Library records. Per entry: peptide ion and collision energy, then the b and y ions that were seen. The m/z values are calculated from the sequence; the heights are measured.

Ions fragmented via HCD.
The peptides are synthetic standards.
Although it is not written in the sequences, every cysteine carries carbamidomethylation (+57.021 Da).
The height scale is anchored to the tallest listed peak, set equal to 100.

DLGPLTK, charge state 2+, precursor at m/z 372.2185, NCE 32
147.113; 13 y1
229.118; 19 b2
229.652; 9 y4^2+
248.160; 69 y2
286.140; 2 b3
314.705; 1 y6^2+
361.245; 9 y3
458.297; 19 y4
515.319; 100 y5
628.403; 2 y6

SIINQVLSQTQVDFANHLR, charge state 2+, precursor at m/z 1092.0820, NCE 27
175.119; 24 y1
201.123; 20 b2
288.203; 21 y2
314.207; 14 b3
425.262; 21 y3
428.250; 11 b4
539.305; 36 y4
556.309; 36 b5
610.342; 36 y5
655.377; 50 b6
708.355; 5 y12^2+
757.410; 54 y6
764.897; 6 y13^2+
768.461; 19 b7
814.431; 7 y14^2+
855.493; 7 b8
872.437; 49 y7
878.460; 11 y15^2+
935.482; 38 y16^2+
971.506; 33 y8
983.552; 14 b9
992.024; 40 y17^2+
1099.564; 36 y9
1200.612; 64 y10
1212.658; 4 b11
1328.671; 36 y11
1415.703; 100 y12
1426.754; 7 b13
1528.787; 87 y13
1573.822; 4 b14
1627.855; 29 y14
1755.914; 8 y15
1869.957; 6 y16

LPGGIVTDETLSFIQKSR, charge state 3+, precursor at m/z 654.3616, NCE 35
175.119; 19 y1
211.144; 13 b2
259.656; 1 y4^2+
262.151; 20 y2
268.166; 5 b3
316.198; 9 y5^2+
325.187; 58 b4
389.732; 14 y6^2+
390.246; 28 y3
433.248; 23 y7^2+
438.271; 10 b5
489.790; 9 y8^2+
518.305; 60 y4
537.340; 9 b6
540.314; 9 y9^2+
604.835; 10 y10^2+
631.389; 50 y5
638.387; 3 b7
662.349; 13 y11^2+
712.873; 37 y12^2+
753.414; 13 b8
762.407; 41 y13^2+
778.457; 44 y6
818.949; 5 y14^2+
847.460; 15 y15^2+
865.489; 100 y7
875.970; 34 y16^2+
882.457; 9 b9
924.497; 12 y17^2+
978.573; 29 y8
983.504; 9 b10
1079.621; 18 y9
1096.589; 1 b11
1208.663; 11 y10
1323.690; 12 y11
1424.738; 20 y12
1523.806; 5 y13

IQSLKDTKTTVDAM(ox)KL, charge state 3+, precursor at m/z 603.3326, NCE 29
132.102; 10 y1
242.150; 76 b2
260.197; 34 y2
329.182; 16 b3
346.686; 3 y6^2+
407.232; 8 y3
442.266; 3 b4
447.734; 4 y8^2+
457.769; 8 b8^2+
478.269; 19 y4
508.293; 15 b9^2+
558.817; 7 b10^2+
562.305; 41 y10^2+
593.296; 30 y5
608.351; 4 b11^2+
619.818; 5 y11^2+
665.864; 12 b12^2+
683.866; 22 y12^2+
685.388; 38 b6
692.365; 22 y6
701.383; 8 b13^2+
740.408; 11 y13^2+
783.924; 100 y14^2+
786.436; 6 b7
793.412; 30 y7
838.948; 17 b15^2+
847.953; 31 y15^2+
894.460; 27 y8
914.531; 11 b8
1238.630; 3 y11

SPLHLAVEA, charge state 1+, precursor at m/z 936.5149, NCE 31
435.235; 91 b4
548.319; 93 b5
619.356; 100 b6
639.346; 29 y6
718.425; 71 b7
847.467; 26 b8

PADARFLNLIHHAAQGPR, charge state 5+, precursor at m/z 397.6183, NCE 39
136.589; 25 y2^2+
165.100; 10 y3^2+
169.097; 29 b2
175.119; 92 y1
256.135; 31 b5^2+
272.172; 49 y2
284.124; 25 b3
329.193; 100 y3
329.669; 25 b6^2+
355.161; 8 b4
368.696; 14 y7^2+
386.211; 22 b7^2+
437.226; 13 y8^2+
443.233; 60 b8^2+
457.252; 37 y4
499.775; 18 b9^2+
511.262; 32 b5
528.289; 23 y5
599.326; 63 y6
624.846; 11 b11^2+
658.331; 14 b6
736.385; 42 y7
771.415; 17 b7
885.458; 43 b8
998.542; 30 b9
1111.626; 44 b10

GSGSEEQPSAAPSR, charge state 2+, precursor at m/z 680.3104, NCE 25
145.061; 1 b2
175.119; 1 y1
202.082; 1 b3
262.151; 1 y2
289.114; 3 b4
343.185; 1 y7^2+
359.204; 31 y3
407.214; 1 y8^2+
418.157; 5 b5
430.241; 16 y4
471.736; 1 y9^2+
501.278; 3 y5
536.257; 1 y10^2+
547.199; 6 b6
579.773; 1 y11^2+
588.310; 4 y6
608.284; 3 y12^2+
651.800; 1 y13^2+
675.258; 26 b7
685.363; 100 y7
772.311; 1 b8
813.421; 17 y8
859.343; 1 b9
930.380; 5 b10
942.464; 12 y9
1001.417; 10 b11
1071.506; 4 y10
1098.470; 1 b12
1158.539; 1 y11
1185.502; 1 b13
1215.560; 1 y12

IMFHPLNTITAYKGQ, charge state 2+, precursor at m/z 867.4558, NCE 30
147.076; 33 y1
204.098; 13 y2
245.132; 30 b2
332.193; 78 y3
392.200; 8 b3
495.256; 32 y4
529.259; 85 b4
566.293; 9 y5
584.813; 10 b10^2+
603.330; 9 y11^2+
667.341; 27 y6
671.859; 19 y12^2+
745.394; 13 y13^2+
794.421; 23 b14^2+
810.914; 8 y14^2+
853.439; 14 b7
954.487; 18 b8
995.516; 10 y9
1067.571; 16 b9
1108.600; 12 y10
1168.618; 18 b10
1205.652; 100 y11
1239.655; 48 b11
1402.719; 45 b12

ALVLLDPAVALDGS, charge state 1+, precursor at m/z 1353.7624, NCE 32
106.050; 1 y1
163.071; 1 y2
185.128; 42 b2
278.098; 3 y3
284.197; 100 b3
391.182; 2 y4
397.281; 49 b4
462.219; 4 y5
510.365; 10 b5
561.288; 2 y6
625.392; 9 b6
632.325; 1 y7
722.445; 2 b7
729.378; 13 y8
793.482; 6 b8
892.550; 3 b9
963.587; 2 b10

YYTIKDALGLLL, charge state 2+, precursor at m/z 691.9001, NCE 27
132.102; 16 y1
245.186; 59 y2
428.182; 9 b3
513.269; 8 b9^2+
569.811; 11 b10^2+
626.353; 9 b11^2+
968.509; 11 b8
1025.530; 44 b9
1056.666; 15 y10
1138.614; 100 b10